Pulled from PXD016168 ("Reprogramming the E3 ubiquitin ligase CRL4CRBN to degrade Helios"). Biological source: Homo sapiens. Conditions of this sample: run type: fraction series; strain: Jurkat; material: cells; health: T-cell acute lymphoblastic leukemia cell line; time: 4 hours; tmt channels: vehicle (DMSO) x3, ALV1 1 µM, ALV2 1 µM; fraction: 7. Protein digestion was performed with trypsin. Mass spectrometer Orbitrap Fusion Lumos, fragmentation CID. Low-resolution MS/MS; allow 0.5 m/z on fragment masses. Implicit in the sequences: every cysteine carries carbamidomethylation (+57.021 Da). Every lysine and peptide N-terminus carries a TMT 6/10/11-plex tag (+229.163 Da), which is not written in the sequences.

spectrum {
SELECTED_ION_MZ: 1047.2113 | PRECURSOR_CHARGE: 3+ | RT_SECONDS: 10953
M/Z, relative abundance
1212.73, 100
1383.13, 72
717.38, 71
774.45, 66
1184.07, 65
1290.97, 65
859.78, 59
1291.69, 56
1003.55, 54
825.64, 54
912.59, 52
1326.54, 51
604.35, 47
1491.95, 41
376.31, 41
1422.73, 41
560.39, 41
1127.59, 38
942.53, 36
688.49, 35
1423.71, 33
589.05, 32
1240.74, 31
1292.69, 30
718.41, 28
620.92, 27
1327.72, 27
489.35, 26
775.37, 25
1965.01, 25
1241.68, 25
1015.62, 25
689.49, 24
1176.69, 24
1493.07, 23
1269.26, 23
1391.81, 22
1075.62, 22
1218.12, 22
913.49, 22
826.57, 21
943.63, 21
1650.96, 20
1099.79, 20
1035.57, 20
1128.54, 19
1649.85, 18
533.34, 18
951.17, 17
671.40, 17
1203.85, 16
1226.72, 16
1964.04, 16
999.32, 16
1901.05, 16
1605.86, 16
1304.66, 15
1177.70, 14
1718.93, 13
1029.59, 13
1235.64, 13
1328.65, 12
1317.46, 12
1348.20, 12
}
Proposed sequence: ESSALGPAGQLSYNLMDTYSHQALK
Estimated confidence: 99%
PTMs: only the fixed ones | Molecular formula: C132[13C]8H221N33[15N]2O44S | Precursor error: +1.9 ppm | Matched intensity: 70% | Cleavages seen: 17 of 24 | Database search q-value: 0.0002 | Source protein: Histone lysine demethylase PHF8 (PHF8, Q9UPP1) | Location: 546-570 | Observed mass: 3138.612 Da
Peak annotations: y1+ = 376.31, y2+ = 489.35, b3+ = 533.34, y3+ = 560.39, y8++ = 589.05, b4+ = 604.35, b11++ = 620.92, y4+ = 688.49, b5+ = 717.38, b5+ iso1 = 718.41, b6+ = 774.45, b6+ iso1 = 775.37, y5+ or y12++ = 825.64, b15++ = 859.78, y6+ = 912.59, y6+ iso1 = 913.49, b8+ = 942.53, b8+ iso1 = 943.63, y7+ = 1075.62, y17++ = 1099.79, b10+ = 1127.59, b10+ iso1 = 1128.54, y8+ = 1176.69, y8+ iso1 = 1177.70, y19++ = 1184.07, b21++ = 1226.72, b11+ = 1240.74, b11+ iso1 = 1241.68, b22++ = 1290.97, y9+ = 1291.69, y9+ iso1 = 1292.69, y22++ = 1304.66, b23++ = 1326.54, b24++ = 1383.13, y10+ = 1422.73, y10+ iso1 = 1423.71, y12+ = 1649.85, y12+ iso1 = 1650.96, b17+ = 1964.04